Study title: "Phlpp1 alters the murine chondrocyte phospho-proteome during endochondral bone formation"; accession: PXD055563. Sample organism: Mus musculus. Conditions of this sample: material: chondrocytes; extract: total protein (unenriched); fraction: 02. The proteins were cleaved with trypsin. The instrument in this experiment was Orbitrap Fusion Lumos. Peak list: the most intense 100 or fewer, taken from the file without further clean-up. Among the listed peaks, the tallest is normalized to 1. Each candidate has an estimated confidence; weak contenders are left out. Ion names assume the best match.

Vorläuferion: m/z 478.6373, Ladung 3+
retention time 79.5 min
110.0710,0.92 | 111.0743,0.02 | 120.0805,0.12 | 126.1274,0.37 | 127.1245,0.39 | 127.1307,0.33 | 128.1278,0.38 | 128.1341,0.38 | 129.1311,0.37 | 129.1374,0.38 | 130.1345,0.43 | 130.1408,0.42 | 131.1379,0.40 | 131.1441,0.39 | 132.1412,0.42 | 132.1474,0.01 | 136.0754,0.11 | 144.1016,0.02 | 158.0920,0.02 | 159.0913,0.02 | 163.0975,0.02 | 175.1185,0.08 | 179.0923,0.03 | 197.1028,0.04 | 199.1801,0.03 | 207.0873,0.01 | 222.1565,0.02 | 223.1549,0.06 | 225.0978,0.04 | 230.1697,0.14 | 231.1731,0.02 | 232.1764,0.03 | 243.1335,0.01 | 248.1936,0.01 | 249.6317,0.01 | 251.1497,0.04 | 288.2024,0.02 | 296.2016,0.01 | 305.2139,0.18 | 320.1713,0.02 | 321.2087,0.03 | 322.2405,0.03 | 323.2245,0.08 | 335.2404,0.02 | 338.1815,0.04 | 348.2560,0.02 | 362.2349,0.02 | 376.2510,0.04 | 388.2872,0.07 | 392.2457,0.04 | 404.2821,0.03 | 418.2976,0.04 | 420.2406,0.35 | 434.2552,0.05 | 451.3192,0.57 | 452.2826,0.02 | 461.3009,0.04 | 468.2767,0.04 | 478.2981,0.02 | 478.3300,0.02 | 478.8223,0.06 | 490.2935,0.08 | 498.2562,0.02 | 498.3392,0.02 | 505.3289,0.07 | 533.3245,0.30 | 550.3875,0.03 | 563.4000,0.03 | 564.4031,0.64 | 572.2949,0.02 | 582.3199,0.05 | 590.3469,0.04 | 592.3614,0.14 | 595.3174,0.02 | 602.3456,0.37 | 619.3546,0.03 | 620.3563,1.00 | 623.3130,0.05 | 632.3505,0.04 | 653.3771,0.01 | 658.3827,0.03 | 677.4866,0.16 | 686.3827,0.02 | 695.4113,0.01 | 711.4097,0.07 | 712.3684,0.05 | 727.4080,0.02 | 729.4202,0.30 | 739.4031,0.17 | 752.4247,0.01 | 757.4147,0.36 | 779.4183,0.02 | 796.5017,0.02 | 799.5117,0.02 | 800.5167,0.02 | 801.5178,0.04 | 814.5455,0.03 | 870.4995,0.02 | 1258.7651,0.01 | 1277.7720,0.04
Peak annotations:
451.32  y1+
564.40  y2+
677.49  y3+
814.55  y4+
420.24  b1+
533.32  b2+
620.36  b3+
757.41  b4+
870.50  b5+
602.35  b3-H2O+
739.40  b4-H2O+
392.25  a1+
505.33  a2+
592.36  a3+
729.42  a4+
197.10  internal SH-CO
207.09  internal SH-H2O
223.15  internal HI-CO
225.10  internal SH
251.15  internal HI
320.17  internal LSH-H2O
338.18  internal LSH
110.07  immonium H
305.21  whole tag
126.13  tag reporter
127.12  tag reporter
127.13  tag reporter
128.13  tag reporter
128.13  tag reporter
129.13  tag reporter
129.14  tag reporter
130.13  tag reporter
130.14  tag reporter
131.14  tag reporter
131.14  tag reporter
132.14  tag reporter
132.15  tag reporter
111.07  immonium H isotope
First choice: [+304.2071]-DLSHILK[+304.2071]
Estimated confidence: 99%
Formula: C53[13C]14H114N12[15N]4O17; Calculated monoisotopic mass: 1432.8899 Da; Bond coverage: 6 of 6; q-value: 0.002; From protein: Syntaxin-binding protein 2 (Stxbp2, Q64324); Neutral mass: 1432.890 Da